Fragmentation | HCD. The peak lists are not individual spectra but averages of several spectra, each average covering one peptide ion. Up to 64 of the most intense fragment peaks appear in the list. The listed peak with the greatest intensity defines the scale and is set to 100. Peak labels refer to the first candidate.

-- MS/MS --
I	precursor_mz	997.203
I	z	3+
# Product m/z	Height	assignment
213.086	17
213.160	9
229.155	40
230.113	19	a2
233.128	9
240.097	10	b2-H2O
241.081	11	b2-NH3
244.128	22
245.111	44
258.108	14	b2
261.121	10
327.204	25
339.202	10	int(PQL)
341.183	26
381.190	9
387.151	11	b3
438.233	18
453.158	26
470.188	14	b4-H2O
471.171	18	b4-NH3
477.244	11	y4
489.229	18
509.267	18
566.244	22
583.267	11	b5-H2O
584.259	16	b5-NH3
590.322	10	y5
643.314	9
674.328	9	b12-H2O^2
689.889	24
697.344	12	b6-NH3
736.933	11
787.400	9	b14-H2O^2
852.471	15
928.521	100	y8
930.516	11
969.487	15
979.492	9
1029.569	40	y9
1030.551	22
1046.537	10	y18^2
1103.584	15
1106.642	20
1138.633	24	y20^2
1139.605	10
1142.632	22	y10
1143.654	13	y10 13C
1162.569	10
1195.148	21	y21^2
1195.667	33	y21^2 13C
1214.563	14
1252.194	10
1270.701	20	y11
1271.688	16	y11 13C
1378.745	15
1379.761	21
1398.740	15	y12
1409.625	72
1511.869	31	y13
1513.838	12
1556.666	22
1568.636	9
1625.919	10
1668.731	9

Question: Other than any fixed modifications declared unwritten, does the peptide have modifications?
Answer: None to report.

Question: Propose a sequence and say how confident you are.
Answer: QEETILAINDTHILQQLTPQLLNTSR (very strong)

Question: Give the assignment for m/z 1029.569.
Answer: The peak at m/z 1029.569 comes from y9, that is, the last 9 residues (TPQLLNTSR), charge 1+.

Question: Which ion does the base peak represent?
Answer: mz=928.521; ion=y8; description=the last 8 residues (PQLLNTSR), charge 1+

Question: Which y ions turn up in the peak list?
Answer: y4, y5, y8, y9, y10, y11, y12, y13, y18, y20 and y21.